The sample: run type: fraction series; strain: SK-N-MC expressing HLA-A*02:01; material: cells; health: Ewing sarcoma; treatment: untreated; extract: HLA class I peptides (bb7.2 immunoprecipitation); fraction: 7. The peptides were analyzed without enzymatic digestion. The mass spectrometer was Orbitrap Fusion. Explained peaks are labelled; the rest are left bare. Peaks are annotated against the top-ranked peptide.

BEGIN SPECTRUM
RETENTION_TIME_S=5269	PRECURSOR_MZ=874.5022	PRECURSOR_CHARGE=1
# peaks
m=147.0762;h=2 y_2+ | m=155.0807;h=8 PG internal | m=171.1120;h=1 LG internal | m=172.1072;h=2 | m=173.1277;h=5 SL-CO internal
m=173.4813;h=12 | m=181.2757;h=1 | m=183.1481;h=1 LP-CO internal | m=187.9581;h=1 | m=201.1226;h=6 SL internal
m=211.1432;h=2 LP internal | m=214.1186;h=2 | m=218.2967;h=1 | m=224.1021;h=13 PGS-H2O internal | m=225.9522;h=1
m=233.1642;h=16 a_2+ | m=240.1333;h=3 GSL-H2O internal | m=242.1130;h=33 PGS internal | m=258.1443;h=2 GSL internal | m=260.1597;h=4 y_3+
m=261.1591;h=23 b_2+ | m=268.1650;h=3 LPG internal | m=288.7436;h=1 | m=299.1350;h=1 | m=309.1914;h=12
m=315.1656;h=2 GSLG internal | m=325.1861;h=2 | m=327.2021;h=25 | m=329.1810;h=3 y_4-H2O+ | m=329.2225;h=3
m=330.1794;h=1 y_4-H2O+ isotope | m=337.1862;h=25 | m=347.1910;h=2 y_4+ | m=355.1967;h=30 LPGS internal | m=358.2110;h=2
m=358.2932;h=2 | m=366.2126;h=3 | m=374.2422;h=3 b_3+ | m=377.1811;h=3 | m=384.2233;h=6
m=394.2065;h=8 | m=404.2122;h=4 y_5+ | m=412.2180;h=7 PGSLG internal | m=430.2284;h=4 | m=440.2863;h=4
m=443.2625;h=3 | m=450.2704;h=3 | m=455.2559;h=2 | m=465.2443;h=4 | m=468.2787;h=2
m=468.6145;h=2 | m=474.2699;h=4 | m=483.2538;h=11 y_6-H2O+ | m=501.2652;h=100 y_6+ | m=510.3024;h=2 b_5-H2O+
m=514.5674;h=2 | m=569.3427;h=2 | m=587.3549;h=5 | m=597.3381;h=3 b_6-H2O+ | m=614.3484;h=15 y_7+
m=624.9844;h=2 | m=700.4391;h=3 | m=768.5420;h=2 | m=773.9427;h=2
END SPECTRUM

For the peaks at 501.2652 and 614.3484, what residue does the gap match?
The residue matching the gap of 113.0832 is leucine or isoleucine (L/I), residue mass 113.0841.

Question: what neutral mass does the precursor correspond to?
Multiplying (m/z − 1.00728) by 1 gives a neutral mass of 873.495 Da.

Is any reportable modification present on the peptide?
Negative.

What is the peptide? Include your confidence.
{"FLLPGSLGA": "98%"}

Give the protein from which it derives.
IgG receptor FcRn large subunit p51 (FCGRT, P55899), residues 16 to 24.

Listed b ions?
b2 and b3.